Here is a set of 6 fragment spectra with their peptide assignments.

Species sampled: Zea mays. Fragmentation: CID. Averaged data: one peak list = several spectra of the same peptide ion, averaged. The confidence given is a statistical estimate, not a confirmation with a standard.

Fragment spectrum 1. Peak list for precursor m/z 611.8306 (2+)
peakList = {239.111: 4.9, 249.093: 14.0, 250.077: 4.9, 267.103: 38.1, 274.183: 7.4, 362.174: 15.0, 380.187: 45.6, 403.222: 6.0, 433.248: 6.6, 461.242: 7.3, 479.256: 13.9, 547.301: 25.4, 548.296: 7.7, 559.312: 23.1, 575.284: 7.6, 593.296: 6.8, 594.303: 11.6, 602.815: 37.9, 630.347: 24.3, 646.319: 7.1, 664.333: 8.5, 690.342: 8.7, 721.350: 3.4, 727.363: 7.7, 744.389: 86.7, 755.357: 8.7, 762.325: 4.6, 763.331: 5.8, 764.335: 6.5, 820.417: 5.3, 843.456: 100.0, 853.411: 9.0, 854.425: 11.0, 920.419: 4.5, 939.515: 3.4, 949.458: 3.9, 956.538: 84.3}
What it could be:
1) EHLVNAGVEVR (prob. 0.99)
Calculated mass: 1221.6466 Da
Bond coverage: 9 of 10
Ions assigned: 274.183 y_2, 403.222 y_3, 559.312 y_5, 630.347 y_6, 744.389 y_7, 843.456 y_8, 956.538 y_9, 547.301 y_10++, 267.103 b_2, 380.187 b_3, 479.256 b_4, 593.296 b_5, 664.333 b_6, 721.350 b_7, 820.417 b_8, 949.458 b_9, 727.363 y_7-NH3, 939.515 y_9-NH3, 249.093 b_2-H2O, 362.174 b_3-H2O, 461.242 b_4-H2O, 575.284 b_5-H2O, 646.319 b_6-H2O, 239.111 a_2, 602.815 p-H2O++

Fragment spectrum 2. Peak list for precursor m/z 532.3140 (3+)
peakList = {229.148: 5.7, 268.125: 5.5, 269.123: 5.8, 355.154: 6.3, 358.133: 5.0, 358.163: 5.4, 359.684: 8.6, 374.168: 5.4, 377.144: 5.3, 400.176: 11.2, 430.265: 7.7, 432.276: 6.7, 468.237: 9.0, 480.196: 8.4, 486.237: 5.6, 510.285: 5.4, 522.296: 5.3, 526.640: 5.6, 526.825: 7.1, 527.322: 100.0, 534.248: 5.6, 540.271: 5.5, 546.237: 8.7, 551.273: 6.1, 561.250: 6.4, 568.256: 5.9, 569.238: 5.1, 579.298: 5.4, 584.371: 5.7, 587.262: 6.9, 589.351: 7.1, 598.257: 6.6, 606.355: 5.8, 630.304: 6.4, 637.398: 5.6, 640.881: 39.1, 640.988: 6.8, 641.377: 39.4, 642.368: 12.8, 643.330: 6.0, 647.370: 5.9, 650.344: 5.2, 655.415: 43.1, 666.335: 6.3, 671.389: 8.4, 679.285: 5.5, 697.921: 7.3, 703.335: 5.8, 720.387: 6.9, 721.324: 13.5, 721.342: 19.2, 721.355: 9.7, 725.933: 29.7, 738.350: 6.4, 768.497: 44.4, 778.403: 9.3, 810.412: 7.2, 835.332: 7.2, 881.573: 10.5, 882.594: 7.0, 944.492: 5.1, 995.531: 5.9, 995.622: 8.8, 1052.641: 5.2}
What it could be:
1) GSGLDIGNLLKPALAR (prob. 0.99)
Calculated mass: 1593.9202 Da
Bond coverage: 8 of 15
Ions assigned: 527.322 y_5, 655.415 y_6, 768.497 y_7, 881.573 y_8, 995.622 y_9, 1052.641 y_10, 526.825 y_10++, 640.881 y_12++, 725.933 y_14++, 400.176 int. DIGN, 641.377 y_12++ iso1

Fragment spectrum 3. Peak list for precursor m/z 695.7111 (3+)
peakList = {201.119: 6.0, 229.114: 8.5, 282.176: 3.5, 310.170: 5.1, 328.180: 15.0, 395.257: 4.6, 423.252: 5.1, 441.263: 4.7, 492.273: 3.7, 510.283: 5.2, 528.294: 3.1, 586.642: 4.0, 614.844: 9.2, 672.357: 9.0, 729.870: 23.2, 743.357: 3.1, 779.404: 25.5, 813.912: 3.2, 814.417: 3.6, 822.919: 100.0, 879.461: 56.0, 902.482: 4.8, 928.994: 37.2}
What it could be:
1) EVVISVDDGIRPGTTASGLAK (prob. 0.90)
Calculated mass: 2084.1113 Da
Bond coverage: 8 of 20
Ions assigned: 902.482 y_10, 614.844 y_13++, 672.357 y_14++, 729.870 y_15++, 779.404 y_16++, 822.919 y_17++, 879.461 y_18++, 586.642 y_18+++, 928.994 y_19++, 229.114 b_2, 328.180 b_3, 441.263 b_4, 528.294 b_5, 813.912 y_17-H2O++, 310.170 b_3-H2O, 423.252 b_4-H2O, 510.283 b_5-H2O, 201.119 a_2, 814.417 y_17-H2O++ iso1

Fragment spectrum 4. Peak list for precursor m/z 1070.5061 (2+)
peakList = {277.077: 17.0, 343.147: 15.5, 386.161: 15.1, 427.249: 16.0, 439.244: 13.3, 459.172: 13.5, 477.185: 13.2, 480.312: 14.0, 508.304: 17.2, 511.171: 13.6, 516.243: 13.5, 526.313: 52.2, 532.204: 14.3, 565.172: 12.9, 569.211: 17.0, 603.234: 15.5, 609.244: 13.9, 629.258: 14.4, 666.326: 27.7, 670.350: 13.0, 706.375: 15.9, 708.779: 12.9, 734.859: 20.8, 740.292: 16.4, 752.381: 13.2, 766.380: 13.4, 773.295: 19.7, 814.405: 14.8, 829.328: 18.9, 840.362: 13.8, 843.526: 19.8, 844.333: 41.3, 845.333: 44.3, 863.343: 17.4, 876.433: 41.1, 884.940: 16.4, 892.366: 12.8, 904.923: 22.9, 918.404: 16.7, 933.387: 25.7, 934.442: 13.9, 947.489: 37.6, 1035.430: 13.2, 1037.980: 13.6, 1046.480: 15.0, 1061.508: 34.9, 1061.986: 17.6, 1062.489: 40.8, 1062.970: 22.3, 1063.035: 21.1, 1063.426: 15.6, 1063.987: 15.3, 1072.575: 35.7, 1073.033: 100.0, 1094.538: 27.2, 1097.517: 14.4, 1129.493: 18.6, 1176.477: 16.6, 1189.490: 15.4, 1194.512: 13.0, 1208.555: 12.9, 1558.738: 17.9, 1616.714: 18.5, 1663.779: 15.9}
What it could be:
1) EM(ox)TVDQAAALM(ox)APLEQAYR (prob. 0.90)
Calculated mass: 2138.9976 Da
Bond coverage: 7 of 18
Ions assigned: 666.326 y_5, 876.433 y_7, 947.489 y_8, 1094.538 y_9, 1663.779 y_15, 277.077 b_2, 477.185 b_4, 933.387 b_9, 1046.480 b_10, 766.380 y_14-NH3++, 459.172 b_4-H2O, 773.295 b_7-H2O, 844.333 b_8-H2O, 845.333 b_8-NH3, 1129.493 b_11-CH4SO, 1176.477 b_11-NH3, 1061.508 p-H2O++, 1061.986 p-NH3++, 386.161 int. DQAA, 1062.489 p-NH3++ iso1

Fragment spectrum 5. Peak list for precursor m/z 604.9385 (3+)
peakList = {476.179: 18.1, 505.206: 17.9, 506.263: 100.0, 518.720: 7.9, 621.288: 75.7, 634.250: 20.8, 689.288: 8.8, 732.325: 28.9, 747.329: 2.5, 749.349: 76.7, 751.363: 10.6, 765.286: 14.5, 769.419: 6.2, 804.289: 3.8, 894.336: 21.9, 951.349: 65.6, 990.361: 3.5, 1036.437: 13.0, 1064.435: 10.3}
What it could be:
1) FGHYEMEGLQDPFSR (prob. 0.99)
Calculated mass: 1811.7937 Da
Bond coverage: 8 of 14
Ions assigned: 506.263 y_4, 621.288 y_5, 749.349 y_6, 505.206 b_4, 634.250 b_5, 765.286 b_6, 894.336 b_7, 951.349 b_8, 476.179 b_8++, 1064.435 b_9, 732.325 y_6-NH3, 1036.437 a_9

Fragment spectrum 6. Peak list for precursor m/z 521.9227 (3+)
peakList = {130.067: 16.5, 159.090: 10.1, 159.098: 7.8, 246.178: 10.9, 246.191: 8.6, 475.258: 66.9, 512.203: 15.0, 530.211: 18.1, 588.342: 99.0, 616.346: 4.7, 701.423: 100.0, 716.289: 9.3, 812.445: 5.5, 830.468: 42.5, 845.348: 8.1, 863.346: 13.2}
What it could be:
1) ETTSEWELLNDVK (prob. 0.90)
Calculated mass: 1562.7464 Da
Bond coverage: 5 of 12
Ions assigned: 246.178 y_2, 475.258 y_4, 588.342 y_5, 701.423 y_6, 830.468 y_7, 863.346 b_7, 812.445 y_7-H2O, 530.211 b_5-H2O, 716.289 b_6-H2O, 845.348 b_7-H2O, 159.090 imm(W)